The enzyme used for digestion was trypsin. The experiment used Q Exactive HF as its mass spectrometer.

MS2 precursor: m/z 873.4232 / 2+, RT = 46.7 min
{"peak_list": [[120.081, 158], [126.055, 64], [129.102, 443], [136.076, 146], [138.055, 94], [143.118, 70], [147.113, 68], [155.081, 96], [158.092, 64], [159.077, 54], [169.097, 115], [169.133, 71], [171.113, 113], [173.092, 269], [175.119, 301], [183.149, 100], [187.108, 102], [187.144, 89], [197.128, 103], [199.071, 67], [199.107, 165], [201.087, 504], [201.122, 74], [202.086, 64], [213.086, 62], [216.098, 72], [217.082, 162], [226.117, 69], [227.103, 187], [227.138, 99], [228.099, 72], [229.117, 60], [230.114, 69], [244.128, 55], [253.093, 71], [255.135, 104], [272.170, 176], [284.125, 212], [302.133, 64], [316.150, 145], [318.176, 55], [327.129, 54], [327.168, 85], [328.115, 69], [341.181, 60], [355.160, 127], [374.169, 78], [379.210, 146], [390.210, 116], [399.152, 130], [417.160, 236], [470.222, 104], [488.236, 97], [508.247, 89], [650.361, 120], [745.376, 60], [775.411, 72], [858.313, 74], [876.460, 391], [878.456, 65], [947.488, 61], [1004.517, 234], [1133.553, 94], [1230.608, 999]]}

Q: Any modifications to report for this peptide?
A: Negative.

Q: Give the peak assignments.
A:
ion	m/z
y1	175.12
y3	390.21
y5	650.36
y7	876.46
y8	947.49
y9	1004.52
y10	1133.55
y11	1230.61
b2	201.09
b3	302.13
b4	417.16
y1-NH3	158.09
b3-H2O	284.13
b4-H2O	399.15
a2	173.09
int(AP)	169.10
int(VP-CO)	169.13
int(VP)	197.13
int(TD-H2O)	199.07
int(PE-CO)	199.11
int(IS)	201.12
int(SQ)	216.10
int(TD)	217.08
int(GAP)	226.12
int(PE)	227.10
int(TDV)	316.15
int(PEGA)	355.16
int(PEF)	374.17
immonium F	120.08

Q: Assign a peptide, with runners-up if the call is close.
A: AETDVPEGAPEFISQR
Estimated confidence: 0.99

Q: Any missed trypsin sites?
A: None present.

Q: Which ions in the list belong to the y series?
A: y1, y3, y5, y7, y8, y9, y10 and y11.